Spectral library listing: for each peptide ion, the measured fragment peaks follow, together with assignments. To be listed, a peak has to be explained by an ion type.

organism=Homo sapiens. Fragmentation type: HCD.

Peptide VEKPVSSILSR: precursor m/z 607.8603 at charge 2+
- 169.134 , 40 internal PV-28
- 175.120 , 32 y1
- 197.129 , 23 internal PV
- 201.124 , 83 a2
- 226.155 , 11 internal KP
- 229.119 , 36 b2
- 240.135 , 134 internal EK-18
- 258.145 , 16 internal EK
- 262.151 , 14 y2
- 284.161 , 19 internal PVS
- 371.194 , 14 internal PVSS
- 375.236 , 15 y3
- 429.757 , 31 y8^2+
- 484.279 , 12 internal PVSSI
- 484.801 , 18 y9-18^2+
- 488.320 , 13 y4
- 493.806 , 101 y9^2+
- 575.354 , 38 y5
- 662.386 , 146 y6
- 761.454 , 84 y7
- 858.507 , 1000 y8
- 986.605 , 48 y9
Conf.: 99%

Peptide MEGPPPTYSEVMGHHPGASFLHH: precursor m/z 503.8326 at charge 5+
- 110.072 , 967 imm. H
- 120.081 , 372 imm. F
- 127.087 , 438 internal GP-28
- 136.076 , 851 y3^3+
- 155.082 , 352 internal GP
- 156.077 , 1000 y1
- 217.083 , 169 internal SE
- 233.096 , 634 a2
- 261.091 , 405 b2
- 275.126 , 356 y2-18
- 293.136 , 173 y2
- 318.113 , 256 b3
- 406.223 , 144 y3
- 415.165 , 468 b4
- 433.220 , 381 y8^2+
- 463.189 , 126 internal MGHH
- 501.751 , 157 y9^2+
- 512.219 , 365 b5
- 548.258 , 106 y15^3+
- 548.591 , 117 y15^3+ isotope
- 598.791 , 337 y11^2+
- 664.310 , 480 y12^2+
- 668.647 , 159 y18^3+
- 692.309 , 178 b7-18
- 713.845 , 296 y13^2+
- 768.377 , 187 y7
- 821.882 , 299 y15^2+
- 847.425 , 125 y8-18
- 865.433 , 863 y8
- 903.412 , 101 y16^2+
Conf.: 99%

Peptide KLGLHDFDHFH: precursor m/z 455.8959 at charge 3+
- 110.072 , 1000 imm. H
- 120.081 , 189 imm. F
- 156.077 , 959 y1
- 253.092 , 55 internal HD
- 266.666 , 46 b5-17^2+
- 285.135 , 244 y2-18
- 303.146 , 215 y2
- 308.171 , 40 internal GLH
- 324.178 , 102 b6-17^2+
- 351.652 , 39 y5^2+
- 400.160 , 43 y6-18^2+
- 409.166 , 58 y6^2+
- 412.290 , 90 b4
- 421.255 , 36 internal LGLH
- 440.202 , 120 y3
- 450.220 , 224 precursor-17^3+
- 450.554 , 252 precursor-17^3+ isotope
- 477.694 , 303 y7^2+
- 515.188 , 94 internal HDFD
- 523.757 , 43 b9-17^2+
- 532.271 , 77 b9^2+
- 532.771 , 92 b9^2+ isotope
- 553.746 , 44 y9-18^2+
- 555.231 , 105 y4
- 562.751 , 221 y9^2+
- 610.284 , 52 y10-18^2+
- 619.292 , 284 y10^2+
- 619.792 , 304 y10^2+ isotope
- 702.301 , 107 y5
- 817.324 , 201 y6
- 909.448 , 38 b8-17
- 926.473 , 49 b8
- 954.388 , 54 y7
Conf.: 99%